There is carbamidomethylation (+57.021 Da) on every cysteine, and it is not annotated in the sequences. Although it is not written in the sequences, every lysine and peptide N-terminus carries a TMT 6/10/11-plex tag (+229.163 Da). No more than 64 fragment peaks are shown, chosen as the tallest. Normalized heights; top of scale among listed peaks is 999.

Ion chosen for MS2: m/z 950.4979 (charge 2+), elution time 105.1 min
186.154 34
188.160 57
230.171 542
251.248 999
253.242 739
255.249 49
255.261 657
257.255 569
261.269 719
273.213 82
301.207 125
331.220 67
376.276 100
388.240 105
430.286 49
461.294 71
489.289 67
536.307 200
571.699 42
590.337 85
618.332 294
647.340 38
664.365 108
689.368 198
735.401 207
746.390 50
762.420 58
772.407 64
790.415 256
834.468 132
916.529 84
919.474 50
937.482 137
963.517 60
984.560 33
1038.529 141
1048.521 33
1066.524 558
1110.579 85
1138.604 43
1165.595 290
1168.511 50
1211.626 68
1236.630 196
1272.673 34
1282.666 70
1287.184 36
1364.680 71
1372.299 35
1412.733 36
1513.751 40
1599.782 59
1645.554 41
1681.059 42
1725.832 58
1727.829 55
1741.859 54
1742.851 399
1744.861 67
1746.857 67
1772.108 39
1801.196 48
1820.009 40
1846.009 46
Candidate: ASTEATFEVAQCK, very high, 99%
Chemical formula: C76[13C]8H136N18[15N]2O27S; Precursor mass error: -0.1 ppm; Matched intensity: 46%; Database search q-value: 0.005; Species: Mytilus galloprovincialis; Specificity: one end was not made by the enzyme; Order not shown by the fragments: none
Peak identities:
1066.524	b8
230.171	cleaved tag
618.332	b4
1165.595	b9
790.415	b6
735.401	y4
536.307	y2
689.368	b5
1236.630	b10
1038.529	a8
937.482	b7
834.468	y5
301.207	b1
664.365	y3
388.240	b2
376.276	y1
590.337	a4
1110.579	y7
273.213	a1
1364.680	b11
461.294	a3
1282.666	y9
1211.626	y8
489.289	b3
772.407	b6-H2O
963.517	y6
1599.782	y12
762.420	a6
919.474	b7-H2O
647.340	y3-NH3
1048.521	b8-H2O

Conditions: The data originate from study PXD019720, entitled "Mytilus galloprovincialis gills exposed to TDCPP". Species sampled: Mytilus galloprovincialis. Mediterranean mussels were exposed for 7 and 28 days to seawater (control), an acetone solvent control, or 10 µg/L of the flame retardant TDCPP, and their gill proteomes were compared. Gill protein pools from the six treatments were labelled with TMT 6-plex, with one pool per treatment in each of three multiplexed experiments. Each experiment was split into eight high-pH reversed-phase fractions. For digestion, trypsin was used. The mass spectrometer was LTQ Orbitrap Elite.